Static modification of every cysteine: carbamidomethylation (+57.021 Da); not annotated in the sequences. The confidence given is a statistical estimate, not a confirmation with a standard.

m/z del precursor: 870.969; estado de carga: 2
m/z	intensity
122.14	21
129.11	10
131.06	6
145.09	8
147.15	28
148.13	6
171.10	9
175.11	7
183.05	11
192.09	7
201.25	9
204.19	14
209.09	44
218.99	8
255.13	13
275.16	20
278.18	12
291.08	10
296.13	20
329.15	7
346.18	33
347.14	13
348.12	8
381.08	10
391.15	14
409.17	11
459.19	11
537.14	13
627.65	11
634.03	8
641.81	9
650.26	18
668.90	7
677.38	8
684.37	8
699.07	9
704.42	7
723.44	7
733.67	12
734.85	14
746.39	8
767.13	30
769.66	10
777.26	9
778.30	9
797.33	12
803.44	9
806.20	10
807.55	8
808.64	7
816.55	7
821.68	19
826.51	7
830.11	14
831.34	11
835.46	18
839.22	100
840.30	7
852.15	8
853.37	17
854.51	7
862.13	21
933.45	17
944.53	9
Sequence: AHSIQIM(+15.99)KVEEIAAGK (very high, 99%)
Modifications: oxidation on M7 | Molecular formula: C75H129N21O24S | Cleavages seen: 13 of 15 | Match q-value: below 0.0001 | Protein match: Large ribosomal subunit protein eL20 (Rpl18a, P62717) | Protein positions: 121-136 | Organism: Mus musculus | Neutral mass: 1739.923 Da | Residues whose order the peaks leave open: V9-E11
Explained peaks: [(129.11, "y1-H2O"), (147.15, "y1"), (192.09, "b2-NH3"), (204.19, "y2"), (209.09, "b2"), (275.16, "y3"), (278.18, "b3-H2O"), (296.13, "b3"), (329.15, "y4-NH3"), (346.18, "y4"), (391.15, "b4-H2O"), (409.17, "b4"), (459.19, "y5"), (537.14, "b5"), (650.26, "b6"), (723.44, "y13^2"), (767.13, "y14^2"), (797.33, "b7"), (816.55, "y8"), (826.51, "y15-H2O^2"), (835.46, "y15^2"), (862.13, "precursor-H2O^2"), (944.53, "y9")]

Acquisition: In terms of species, the sample is from Mus musculus. The sample: material: foetal testis; time: embryonic day 16.5; genotype: wild type; treatment: benzonase; extract: anti-HA immunoprecipitation. Protein digestion was performed with trypsin. The mass spectrometer used was Orbitrap Fusion Lumos, with HCD as the fragmentation method. Fragment m/z values are accurate only to about 0.5.